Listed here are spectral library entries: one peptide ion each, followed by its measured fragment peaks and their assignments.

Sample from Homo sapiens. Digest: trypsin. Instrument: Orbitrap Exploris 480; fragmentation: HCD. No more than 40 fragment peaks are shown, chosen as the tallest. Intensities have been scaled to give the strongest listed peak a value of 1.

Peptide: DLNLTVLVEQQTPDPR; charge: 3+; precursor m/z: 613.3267
120.081, 0.054; 129.066, 0.032; 136.062, 0.037; 173.128, 0.042; 175.119, 0.083 = y1+; 185.165, 0.061 = internal-VL-CO; 201.123, 0.311 = a2+; 213.159, 0.068 = internal-VL
229.118, 0.125 = b2+; 240.097, 0.073; 272.171, 1.000 = y2+; 311.171, 0.058; 314.208, 0.046 = internal-LTV; 343.161, 0.131 = b3+; 356.069, 0.069; 357.068, 0.061
426.198, 0.023; 428.251, 0.024 = a4+; 456.245, 0.024 = b4+; 484.251, 0.095 = y4+; 539.281, 0.035 = b5-H2O+; 541.329, 0.023; 560.323, 0.033; 585.301, 0.100 = y5+
638.349, 0.070 = b6-H2O+; 639.342, 0.020; 672.402, 0.022; 673.406, 0.025; 695.345, 0.022 = y6-H2O+; 713.358, 0.067 = y6+; 752.426, 0.018; 793.392, 0.020
824.406, 0.022; 841.417, 0.032 = y7+; 952.452, 0.027 = y8-H2O+; 965.523, 0.022; 970.457, 0.070 = y8+; 1069.522, 0.035 = y9+; 1170.576, 0.021; 1182.609, 0.031 = y10+
Posterior probability: 0.99

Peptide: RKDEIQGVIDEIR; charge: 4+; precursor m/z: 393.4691
120.081, 0.314; 129.102, 0.326; 136.076, 0.457; 147.113, 0.153; 175.119, 0.298 = y1+; 197.129, 0.146; 201.123, 1.000; 215.139, 0.171
226.119, 0.271; 229.118, 0.257; 243.135, 0.233; 288.203, 0.504 = y2+; 307.685, 0.171; 336.196, 0.178; 411.849, 0.103; 417.246, 0.201 = y3+
441.247, 0.128; 445.278, 0.216; 449.761, 0.226; 490.262, 0.165; 514.265, 0.081 = y4-H2O+; 532.273, 0.794 = y4+; 558.362, 0.626; 586.296, 0.071
590.329, 0.063; 627.349, 0.077 = y5-H2O+; 645.359, 0.268 = y5+; 685.366, 0.080; 697.328, 0.172; 699.378, 0.064; 798.454, 0.077; 827.438, 0.166 = b7+
1553.546, 0.048
Posterior probability: 0.98